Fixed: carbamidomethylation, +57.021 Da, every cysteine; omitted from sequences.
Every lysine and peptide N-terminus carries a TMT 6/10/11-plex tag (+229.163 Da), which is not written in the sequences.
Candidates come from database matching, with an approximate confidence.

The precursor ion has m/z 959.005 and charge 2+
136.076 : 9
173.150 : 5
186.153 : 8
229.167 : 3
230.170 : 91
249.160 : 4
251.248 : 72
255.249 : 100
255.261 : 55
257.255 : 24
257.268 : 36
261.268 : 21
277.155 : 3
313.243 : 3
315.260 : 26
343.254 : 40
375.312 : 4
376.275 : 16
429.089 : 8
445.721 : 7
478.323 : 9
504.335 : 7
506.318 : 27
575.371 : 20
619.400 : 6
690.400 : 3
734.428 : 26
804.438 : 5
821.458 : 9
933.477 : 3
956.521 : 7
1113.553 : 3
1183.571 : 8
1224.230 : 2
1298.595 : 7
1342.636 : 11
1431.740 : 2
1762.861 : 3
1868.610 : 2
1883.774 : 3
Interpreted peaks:
136.076 Y immonium
230.170 tag ion
315.260 a1
343.254 b1
376.275 y1
478.323 a2
504.335 y2
506.318 b2
575.371 y3
619.400 b3
690.400 y4
734.428 b4
804.438 y5
821.458 b5
933.477 y6
1113.553 b7
1183.571 y8
1298.595 y9
1342.636 b9
Top hit: LYIDSYENDAQK - 0.99
Calculated mass: 1915.9933 Da; Share of listed intensity explained: 47%; Cleavages seen: 11 of 11; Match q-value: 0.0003; Protein: Phosphoglucomutase 1 (A0A3Q2CA10); Location: 515-526; Protein's organism: Cyprinodon variegatus; Residues whose order the peaks leave open: none

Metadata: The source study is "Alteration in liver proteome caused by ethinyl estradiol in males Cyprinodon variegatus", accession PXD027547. Sample source (organism): Cyprinodon variegatus. Conditions of this sample: run type: fraction series; material: liver; sex: male; TMT mix: 5 ethinyl estradiol 100 ng/L pools and 5 solvent control (DMSO) pools; time: 7 days exposure. Cleaved with trypsin. Instrument: LTQ Orbitrap Elite.